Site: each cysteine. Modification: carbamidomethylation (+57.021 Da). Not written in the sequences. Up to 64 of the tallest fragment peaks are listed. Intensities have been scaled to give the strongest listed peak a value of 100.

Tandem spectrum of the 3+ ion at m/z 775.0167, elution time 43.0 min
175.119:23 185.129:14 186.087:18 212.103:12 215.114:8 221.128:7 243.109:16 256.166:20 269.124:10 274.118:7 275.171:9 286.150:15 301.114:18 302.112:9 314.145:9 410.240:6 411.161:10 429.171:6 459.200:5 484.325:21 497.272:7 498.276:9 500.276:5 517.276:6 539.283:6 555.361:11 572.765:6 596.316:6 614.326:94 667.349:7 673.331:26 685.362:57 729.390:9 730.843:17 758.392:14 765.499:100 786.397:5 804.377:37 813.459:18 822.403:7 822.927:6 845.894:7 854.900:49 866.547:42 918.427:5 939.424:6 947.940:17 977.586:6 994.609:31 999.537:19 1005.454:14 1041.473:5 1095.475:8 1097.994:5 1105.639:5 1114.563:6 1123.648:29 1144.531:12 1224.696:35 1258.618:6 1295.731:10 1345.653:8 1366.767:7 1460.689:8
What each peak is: 614.326 -> y7 | 685.362 -> y8 | 854.900 -> y17++ | 804.377 -> y16++ | 673.331 -> y14++ | 999.537 -> y10 | 813.459 -> y9 | 301.114 -> internal GGAD | 186.087 -> b3 | 730.843 -> y15++ | 947.940 -> y18++ | 243.109 -> b4 | 286.150 -> a5 | 1005.454 -> y19++ | 212.103 -> internal PGG | 411.161 -> b6-H2O | 302.112 -> internal DW | 314.145 -> b5 | 275.171 -> y3 | 1460.689 -> y15 | 215.114 -> a4 | 1345.653 -> y14 | 274.118 -> internal DW-CO | 845.894 -> y17-H2O++ | 1258.618 -> y13 | 429.171 -> b6 | 1114.563 -> y11 | 939.424 -> y18-NH3++ | 517.276 -> y6 | 1097.994 -> y22++ | 500.276 -> y10++
Call: GAGGADWTFDSGSDWKAPGGQGAK, very high
PTMs: none
Molecular formula: C101H143N29O35
Precursor error: -0.8 ppm
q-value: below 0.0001
Taxon: Frankia alni
Measured neutral mass: 2322.028 Da
Residues whose order the peaks leave open: G1-A2, G12-S13, G19-Q21, G22-K24

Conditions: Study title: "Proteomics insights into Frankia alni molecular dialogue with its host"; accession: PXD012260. Taxonomy: Frankia alni ACN14a. Sample conditions: strain: ACN14a. The protease used was trypsin. Instrument: Q Exactive.